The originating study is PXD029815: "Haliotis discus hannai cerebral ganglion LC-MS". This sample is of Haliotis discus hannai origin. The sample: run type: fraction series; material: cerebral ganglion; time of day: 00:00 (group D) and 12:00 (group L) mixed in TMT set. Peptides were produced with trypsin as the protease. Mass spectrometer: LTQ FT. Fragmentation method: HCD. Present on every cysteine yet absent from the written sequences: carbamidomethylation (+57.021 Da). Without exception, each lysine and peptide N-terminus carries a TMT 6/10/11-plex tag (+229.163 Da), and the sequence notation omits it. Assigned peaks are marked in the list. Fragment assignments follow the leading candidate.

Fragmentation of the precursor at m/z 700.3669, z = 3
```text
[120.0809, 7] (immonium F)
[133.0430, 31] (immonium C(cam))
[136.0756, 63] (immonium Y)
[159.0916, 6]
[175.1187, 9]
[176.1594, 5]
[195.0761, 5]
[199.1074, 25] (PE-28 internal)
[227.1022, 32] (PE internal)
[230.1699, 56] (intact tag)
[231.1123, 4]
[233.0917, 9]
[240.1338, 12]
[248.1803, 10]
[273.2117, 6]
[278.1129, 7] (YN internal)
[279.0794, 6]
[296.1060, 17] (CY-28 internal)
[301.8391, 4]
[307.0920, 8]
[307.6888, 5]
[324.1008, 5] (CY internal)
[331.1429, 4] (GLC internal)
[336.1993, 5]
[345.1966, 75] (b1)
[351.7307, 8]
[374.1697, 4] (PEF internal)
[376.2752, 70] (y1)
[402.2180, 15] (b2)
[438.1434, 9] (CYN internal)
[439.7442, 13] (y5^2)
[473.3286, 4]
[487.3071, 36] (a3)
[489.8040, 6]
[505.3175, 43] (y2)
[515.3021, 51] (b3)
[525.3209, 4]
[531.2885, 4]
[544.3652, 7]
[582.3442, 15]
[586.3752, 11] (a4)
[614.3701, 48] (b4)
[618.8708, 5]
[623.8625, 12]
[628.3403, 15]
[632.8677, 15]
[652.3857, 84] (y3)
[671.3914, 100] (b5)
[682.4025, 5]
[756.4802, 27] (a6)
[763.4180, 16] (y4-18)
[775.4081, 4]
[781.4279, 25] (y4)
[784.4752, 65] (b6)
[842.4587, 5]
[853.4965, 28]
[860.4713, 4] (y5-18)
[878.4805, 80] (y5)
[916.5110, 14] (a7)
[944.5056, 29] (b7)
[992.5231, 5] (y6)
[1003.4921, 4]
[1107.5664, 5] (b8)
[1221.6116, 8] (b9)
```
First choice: N[Deamidated]GIVGLCYNPEFEK
Assignment confidence: 0.99
PTMs: deamidation on N1 | Chemical formula: C89[13C]8H149N19[15N]2O28S | Calculated mass: 2098.0811 Da | Mass error: -1.0 ppm | Share of listed intensity explained: 82% | Bonds covered: 13 of 13 | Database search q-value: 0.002 | From protein: glutathione transferase (B3VDE4) | Neutral mass: 2098.079 Da | Residues whose order the peaks leave open: none